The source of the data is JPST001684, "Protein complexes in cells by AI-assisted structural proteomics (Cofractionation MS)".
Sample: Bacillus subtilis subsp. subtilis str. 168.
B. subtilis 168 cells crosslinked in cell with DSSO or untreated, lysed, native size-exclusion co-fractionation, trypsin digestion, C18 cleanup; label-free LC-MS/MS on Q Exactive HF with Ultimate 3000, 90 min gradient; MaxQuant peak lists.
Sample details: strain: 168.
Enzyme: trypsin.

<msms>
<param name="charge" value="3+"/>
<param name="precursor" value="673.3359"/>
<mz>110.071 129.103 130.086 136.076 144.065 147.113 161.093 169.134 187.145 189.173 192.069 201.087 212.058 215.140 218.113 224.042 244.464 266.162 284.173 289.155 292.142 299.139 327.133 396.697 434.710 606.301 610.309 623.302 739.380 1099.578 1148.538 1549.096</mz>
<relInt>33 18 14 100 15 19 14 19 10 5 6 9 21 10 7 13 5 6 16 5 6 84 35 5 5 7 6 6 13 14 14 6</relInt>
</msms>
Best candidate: YYLTPGHSPGHVVYYHK
Confidence: 90%
Calculated monoisotopic mass: 2016.9846 Da
Error: +0.6 ppm
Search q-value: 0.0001
From protein: Probable metallo-hydrolase YybB (yybB, P37502)
Species: Bacillus subtilis
Neutral mass: 2016.986 Da
Order not shown by the fragments: L3-T4, P5-S8, P9-V13
Fragment matches:
110.071,immonium H
129.103,y1-H2O
130.086,y1-NH3
136.076,immonium Y
147.113,y1
187.145,int LT-CO
215.140,int LT
266.162,y2-H2O
284.173,y2
292.142,int PGH
299.139,a2
327.133,b2
610.309,y4
739.380,y13^2
1099.578,y9